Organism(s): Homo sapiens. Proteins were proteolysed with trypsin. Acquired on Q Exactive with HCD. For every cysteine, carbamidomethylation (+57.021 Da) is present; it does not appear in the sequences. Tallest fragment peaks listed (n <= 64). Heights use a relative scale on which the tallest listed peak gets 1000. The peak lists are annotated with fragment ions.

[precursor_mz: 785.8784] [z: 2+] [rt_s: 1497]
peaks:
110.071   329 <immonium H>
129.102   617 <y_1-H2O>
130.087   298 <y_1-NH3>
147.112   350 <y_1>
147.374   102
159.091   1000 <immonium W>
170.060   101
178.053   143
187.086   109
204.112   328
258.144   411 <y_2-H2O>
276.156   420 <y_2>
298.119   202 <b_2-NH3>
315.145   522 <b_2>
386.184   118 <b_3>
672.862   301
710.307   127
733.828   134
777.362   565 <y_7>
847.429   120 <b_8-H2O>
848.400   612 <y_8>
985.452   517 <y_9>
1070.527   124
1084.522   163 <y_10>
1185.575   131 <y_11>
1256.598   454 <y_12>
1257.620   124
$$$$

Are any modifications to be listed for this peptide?
No, there is none to report.

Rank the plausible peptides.
WQATVHAAESVDEK (very strong)